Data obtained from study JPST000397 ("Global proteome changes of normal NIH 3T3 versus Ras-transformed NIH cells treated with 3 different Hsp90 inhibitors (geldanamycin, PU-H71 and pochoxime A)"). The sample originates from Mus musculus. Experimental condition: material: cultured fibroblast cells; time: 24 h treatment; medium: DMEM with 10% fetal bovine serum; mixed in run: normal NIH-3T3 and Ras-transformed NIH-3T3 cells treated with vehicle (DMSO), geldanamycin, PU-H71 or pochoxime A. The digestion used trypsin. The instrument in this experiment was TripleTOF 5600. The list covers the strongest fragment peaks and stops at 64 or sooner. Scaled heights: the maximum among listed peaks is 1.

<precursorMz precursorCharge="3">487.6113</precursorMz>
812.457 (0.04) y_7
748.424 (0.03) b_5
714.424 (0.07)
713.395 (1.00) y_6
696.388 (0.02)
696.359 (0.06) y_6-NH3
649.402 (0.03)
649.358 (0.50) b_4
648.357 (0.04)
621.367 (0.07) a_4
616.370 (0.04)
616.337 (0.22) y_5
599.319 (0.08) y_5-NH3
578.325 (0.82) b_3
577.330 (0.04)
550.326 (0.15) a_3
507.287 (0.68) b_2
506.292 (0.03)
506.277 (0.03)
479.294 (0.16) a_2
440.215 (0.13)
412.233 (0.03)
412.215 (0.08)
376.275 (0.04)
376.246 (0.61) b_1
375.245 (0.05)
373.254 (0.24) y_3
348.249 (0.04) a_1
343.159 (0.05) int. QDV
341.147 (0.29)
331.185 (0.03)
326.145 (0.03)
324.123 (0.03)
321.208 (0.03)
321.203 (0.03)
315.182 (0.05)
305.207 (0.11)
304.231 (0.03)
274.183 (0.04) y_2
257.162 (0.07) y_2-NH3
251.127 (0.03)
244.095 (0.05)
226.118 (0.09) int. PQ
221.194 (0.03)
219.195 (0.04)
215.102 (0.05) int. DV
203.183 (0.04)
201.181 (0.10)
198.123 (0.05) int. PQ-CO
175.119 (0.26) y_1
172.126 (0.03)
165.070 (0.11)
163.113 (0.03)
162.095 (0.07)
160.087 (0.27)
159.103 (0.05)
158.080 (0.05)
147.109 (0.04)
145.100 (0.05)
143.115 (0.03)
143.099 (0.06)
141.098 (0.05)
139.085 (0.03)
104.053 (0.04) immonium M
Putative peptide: (itraq8)-AMAAVPQDVVR (99%)
Modified residues: an iTRAQ 8-plex tag on the N-terminus; Formula: C56[13C]7H109N18[15N]O18S; Calculated mass: 1459.8124 Da; Bond coverage: 9 of 10; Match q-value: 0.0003; Measured neutral mass: 1459.812 Da; Stretches of unproven order: Q7-D8